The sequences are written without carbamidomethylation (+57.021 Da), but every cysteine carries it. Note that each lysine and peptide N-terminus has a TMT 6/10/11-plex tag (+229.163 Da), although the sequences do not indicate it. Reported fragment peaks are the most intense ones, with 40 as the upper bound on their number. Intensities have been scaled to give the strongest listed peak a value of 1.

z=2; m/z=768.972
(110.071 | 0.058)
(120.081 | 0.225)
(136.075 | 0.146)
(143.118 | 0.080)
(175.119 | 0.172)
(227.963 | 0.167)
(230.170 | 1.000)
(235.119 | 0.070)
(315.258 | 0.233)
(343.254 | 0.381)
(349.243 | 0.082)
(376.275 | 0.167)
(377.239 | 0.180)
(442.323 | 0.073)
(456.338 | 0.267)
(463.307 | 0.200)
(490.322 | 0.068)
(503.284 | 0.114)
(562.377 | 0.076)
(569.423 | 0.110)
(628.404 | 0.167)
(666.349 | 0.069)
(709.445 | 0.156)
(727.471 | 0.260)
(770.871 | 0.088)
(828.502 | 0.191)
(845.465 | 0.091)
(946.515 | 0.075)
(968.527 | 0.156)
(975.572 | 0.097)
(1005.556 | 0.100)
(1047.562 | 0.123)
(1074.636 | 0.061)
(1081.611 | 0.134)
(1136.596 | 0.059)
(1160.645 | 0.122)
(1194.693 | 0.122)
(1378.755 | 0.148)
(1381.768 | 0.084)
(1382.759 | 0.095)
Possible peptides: {"ILLGSDFVSK": "99%"}
Modifications: only the fixed ones
Molecular formula: C66[13C]8H123N13[15N]2O19
Monoisotopic mass: 1535.9329 Da
Intensity explained: 57%
Bond coverage: 7 of 9
Neutral mass: 1535.929 Da
Residues whose order the peaks leave open: G4-D6
Fragment assignments:
immonium F: 120.081
whole tag: 230.170
a1: 315.258
b1: 343.254
y1: 376.275
b2: 456.338
y2: 463.307
y3: 562.377
b3: 569.423
y4: 709.445
b6: 828.502
y7: 968.527
b7: 975.572
b8: 1074.636
y8: 1081.611
y9: 1194.693

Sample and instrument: The sample analysed here came from Drosophila melanogaster. The study asks how the Cul4-DDB1 substrate receptor BRWD3 controls H3K4 methylation in Drosophila. Anti-HA immunoprecipitates from embryos expressing BRWD3-HA and from Oregon-R control embryos (three biological replicates each) were TMT-labelled, pooled and analysed together to find BRWD3 interactors. Experimental condition: material: embryos; time: 18-24 h after egg laying; extract: anti-HA immunoprecipitation; mixed conditions: BRWD3-HA IP and Oregon-R control IP, 3 replicates each. Proteins were subjected to digestion with trypsin. Acquisition: HCD on Orbitrap Fusion.